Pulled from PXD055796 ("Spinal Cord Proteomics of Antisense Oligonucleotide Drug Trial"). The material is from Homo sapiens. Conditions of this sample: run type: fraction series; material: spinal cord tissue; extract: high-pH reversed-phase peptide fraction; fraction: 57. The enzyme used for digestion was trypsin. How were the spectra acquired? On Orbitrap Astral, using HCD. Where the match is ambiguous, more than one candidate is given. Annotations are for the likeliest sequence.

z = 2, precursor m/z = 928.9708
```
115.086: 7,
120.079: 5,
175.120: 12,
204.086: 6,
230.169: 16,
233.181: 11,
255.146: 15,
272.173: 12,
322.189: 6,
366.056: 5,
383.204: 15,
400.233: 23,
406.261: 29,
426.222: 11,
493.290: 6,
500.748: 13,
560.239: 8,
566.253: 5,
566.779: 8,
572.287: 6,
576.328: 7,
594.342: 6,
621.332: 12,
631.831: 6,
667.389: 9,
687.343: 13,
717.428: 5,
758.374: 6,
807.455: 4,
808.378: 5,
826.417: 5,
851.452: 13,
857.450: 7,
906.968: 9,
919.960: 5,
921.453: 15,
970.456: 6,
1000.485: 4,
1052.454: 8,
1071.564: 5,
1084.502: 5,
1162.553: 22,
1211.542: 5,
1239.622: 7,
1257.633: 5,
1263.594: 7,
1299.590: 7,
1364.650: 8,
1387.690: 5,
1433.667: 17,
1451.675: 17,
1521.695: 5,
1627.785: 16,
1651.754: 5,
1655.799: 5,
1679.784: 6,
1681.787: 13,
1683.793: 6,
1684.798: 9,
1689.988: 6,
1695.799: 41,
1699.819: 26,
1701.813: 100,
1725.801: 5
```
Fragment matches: 175.120 y1; 255.146 y2-NH3; 272.173 y2; 383.204 y3-NH3; 400.233 y3; 406.261 b1; 493.290 b2; 576.328 b3-H2O; 594.342 b3; 687.343 y6; 758.374 y7; 851.452 b6-H2O; 857.450 y8; 919.960 prec-H2O^2+; 1000.485 b7; 1162.553 y11; 1239.622 b10-H2O; 1257.633 b10; 1263.594 y12; 1364.650 y13; 1433.667 y14-H2O; 1451.675 y14
Likeliest peptide: (+304.21)-TSTTSSMVASAEQPR
Confidence: near certain, 99%
Mods: a TMTpro tag on the N-terminus
Molecular formula: C69[13C]7H130N20[15N]2O29S
Share of listed intensity explained: 36%
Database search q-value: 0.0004
Observed mass: 1855.927 Da
Order taken from the database: S5-M7, A11-E12